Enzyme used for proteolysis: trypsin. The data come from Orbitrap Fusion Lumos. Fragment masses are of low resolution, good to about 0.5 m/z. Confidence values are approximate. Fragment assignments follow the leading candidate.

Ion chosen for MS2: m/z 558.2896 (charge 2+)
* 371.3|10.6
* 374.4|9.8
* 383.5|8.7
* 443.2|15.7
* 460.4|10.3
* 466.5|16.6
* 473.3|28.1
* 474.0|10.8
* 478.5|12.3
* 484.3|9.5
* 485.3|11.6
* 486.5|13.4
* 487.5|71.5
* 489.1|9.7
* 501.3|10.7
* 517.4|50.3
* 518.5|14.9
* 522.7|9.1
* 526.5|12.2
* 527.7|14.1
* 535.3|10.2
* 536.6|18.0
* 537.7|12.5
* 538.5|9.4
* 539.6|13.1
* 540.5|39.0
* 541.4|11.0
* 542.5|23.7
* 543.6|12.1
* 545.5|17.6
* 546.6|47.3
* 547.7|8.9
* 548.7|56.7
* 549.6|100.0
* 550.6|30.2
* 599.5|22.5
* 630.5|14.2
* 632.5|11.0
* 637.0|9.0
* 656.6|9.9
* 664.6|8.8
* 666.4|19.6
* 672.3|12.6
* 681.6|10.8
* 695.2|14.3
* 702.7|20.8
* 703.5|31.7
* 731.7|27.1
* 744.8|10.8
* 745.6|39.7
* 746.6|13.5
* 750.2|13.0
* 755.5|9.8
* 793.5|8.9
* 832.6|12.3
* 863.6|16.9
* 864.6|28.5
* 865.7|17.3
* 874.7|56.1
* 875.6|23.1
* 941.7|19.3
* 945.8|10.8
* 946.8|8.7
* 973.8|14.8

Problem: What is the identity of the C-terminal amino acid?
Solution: Arginine, i.e. R.

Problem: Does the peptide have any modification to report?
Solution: No modifications to list.

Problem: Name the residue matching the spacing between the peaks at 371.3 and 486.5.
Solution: The spacing comes out at 115.2. That corresponds to aspartate (D), residue mass 115.0.

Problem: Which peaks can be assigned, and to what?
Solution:
  460.4 y4
  517.4 y5
  630.5 y6
  745.6 y7
  874.7 y8
  973.8 y9
  487.5 y9^2
  371.3 b4
  486.5 b5
  599.5 b6
  656.6 b7
  941.7 b10
  549.6 prec-18^2
  518.5 y5 iso1
  746.6 y7 iso1
  875.6 y8 iso1

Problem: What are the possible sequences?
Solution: AAVEDIGDGIR [0.99]